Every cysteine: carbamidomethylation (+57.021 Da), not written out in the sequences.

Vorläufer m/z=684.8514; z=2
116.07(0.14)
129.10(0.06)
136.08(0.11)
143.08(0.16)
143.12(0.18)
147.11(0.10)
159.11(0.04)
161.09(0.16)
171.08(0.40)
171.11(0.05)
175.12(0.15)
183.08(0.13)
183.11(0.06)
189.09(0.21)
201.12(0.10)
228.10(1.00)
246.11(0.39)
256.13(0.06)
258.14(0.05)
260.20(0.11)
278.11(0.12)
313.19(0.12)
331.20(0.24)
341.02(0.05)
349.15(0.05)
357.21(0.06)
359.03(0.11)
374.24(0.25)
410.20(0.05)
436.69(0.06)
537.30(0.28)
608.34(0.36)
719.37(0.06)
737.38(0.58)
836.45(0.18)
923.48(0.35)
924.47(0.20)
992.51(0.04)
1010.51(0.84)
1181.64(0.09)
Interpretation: STGLSSVEAYNIK
P(correct): 99%
Alternatives: none close
Mods: none
Calculated mass: 1367.6933 Da
Precursor error: -3.7 ppm
Backbone bonds with an ion: 11 of 12
Protein match: Kelch-like protein 2 (KLHL2, O95198)
Location: 411-423
Organism: Homo sapiens
Neutral mass: 1367.688 Da
Explained peaks:
116.07(0.14) <?>
129.10(0.06) <y1-H2O>
136.08(0.11) <immonium Y>
143.08(0.16) <?>
143.12(0.18) <GL-CO internal>
147.11(0.10) <y1>
159.11(0.04) <?>
161.09(0.16) <a2>
171.08(0.40) <b2-H2O>
171.11(0.05) <GL internal>
175.12(0.15) <?>
183.08(0.13) <?>
183.11(0.06) <LS-H2O internal>
189.09(0.21) <b2>
201.12(0.10) <LS internal>
228.10(1.00) <b3-H2O>
246.11(0.39) <b3>
256.13(0.06) <?>
258.14(0.05) <GLS internal>
260.20(0.11) <y2>
278.11(0.12) <YN internal>
313.19(0.12) <?>
331.20(0.24) <?>
341.02(0.05) <?>
349.15(0.05) <AYN internal>
357.21(0.06) <y3-NH3>
359.03(0.11) <?>
374.24(0.25) <y3>
410.20(0.05) <?>
436.69(0.06) <?>
537.30(0.28) <y4>
608.34(0.36) <y5>
719.37(0.06) <y6-H2O>
737.38(0.58) <y6>
836.45(0.18) <y7>
923.48(0.35) <y8>
924.47(0.20) <?>
992.51(0.04) <y9-H2O>
1010.51(0.84) <y9>
1181.64(0.09) <?>

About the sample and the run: Sample: Homo sapiens. The spectra were recorded with HCD fragmentation.